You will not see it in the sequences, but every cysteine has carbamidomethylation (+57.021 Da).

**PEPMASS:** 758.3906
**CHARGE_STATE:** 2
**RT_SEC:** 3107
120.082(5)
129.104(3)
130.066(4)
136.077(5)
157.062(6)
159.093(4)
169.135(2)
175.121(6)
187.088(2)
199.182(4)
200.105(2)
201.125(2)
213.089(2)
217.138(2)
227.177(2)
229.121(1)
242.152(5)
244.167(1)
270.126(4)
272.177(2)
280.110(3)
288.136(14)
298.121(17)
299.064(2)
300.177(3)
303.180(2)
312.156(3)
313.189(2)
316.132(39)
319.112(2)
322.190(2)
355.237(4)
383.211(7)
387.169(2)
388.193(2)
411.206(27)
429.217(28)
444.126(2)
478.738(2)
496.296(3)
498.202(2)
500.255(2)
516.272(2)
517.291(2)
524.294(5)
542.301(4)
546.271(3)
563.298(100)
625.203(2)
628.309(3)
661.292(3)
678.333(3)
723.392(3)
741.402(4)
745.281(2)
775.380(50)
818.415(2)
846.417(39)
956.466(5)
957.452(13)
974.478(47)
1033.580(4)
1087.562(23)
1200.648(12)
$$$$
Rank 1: EWLIQAPDPYQR - confident, 99%
PTMs: none
Formula: C70H102N18O20
Monoisotopic mass: 1514.7518 Da
Precursor mass error: +9.8 ppm
Taxon: Homo sapiens
Precursor neutral mass: 1514.767 Da
Peak identities:
136.08: Y immonium
159.09: W immonium
175.12: y1
199.18: internal LI-CO
200.11: internal QA
213.09: internal PD
227.18: internal LI
242.15: internal IQ
288.14: a2
298.12: b2-H2O
303.18: y2
313.19: internal IQA
316.13: b2
355.24: internal LIQ
388.19: y6++
411.21: b3-H2O
429.22: b3
478.74: y8-H2O++
524.29: b4-H2O
542.30: b4
546.27: y4-NH3
563.30: y4
678.33: y5
723.39: b6-H2O
741.40: b6
775.38: y6
846.42: y7
956.47: y8-H2O
957.45: y8-NH3
974.48: y8
1087.56: y9
1200.65: y10

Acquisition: Sample species: Homo sapiens. Fragment ions were generated by HCD.